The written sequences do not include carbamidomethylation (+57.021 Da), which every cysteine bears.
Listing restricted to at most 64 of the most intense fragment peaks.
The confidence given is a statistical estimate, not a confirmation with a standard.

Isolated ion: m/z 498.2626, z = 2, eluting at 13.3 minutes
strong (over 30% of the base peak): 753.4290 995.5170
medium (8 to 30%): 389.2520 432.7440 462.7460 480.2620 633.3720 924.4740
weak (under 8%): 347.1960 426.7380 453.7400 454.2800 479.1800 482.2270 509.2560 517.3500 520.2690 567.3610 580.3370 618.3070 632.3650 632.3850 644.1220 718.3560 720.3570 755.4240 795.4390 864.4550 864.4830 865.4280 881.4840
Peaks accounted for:
389.2520 y3
453.7400 y7-H2O++
462.7460 y7++
479.1800 b4
517.3500 y4
632.3650 y5
720.3570 b6
795.4390 y6
924.4740 y7
995.5170 prec
Candidate sequences:
#1 AEYDKLTR, probability 99%
Mods: none
Elemental formula: C43H70N12O15
Calculated mass: 994.5084 Da
Matched intensity: 53%
Bond coverage: 6 of 7
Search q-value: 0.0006
Protein's organism: Chlamydomonas reinhardtii
Residues whose order the peaks leave open: T7-R8
Likely also present: LQGEIAHVK, 2+, precursor 497.79. Ions: y4 454.2800, y5 567.3610, y7 753.4290, y8 881.4840

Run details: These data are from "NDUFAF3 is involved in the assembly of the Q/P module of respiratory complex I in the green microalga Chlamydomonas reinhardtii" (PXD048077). organism=Chlamydomonas reinhardtii. Digestion enzyme: trypsin. Data were collected on Q Exactive.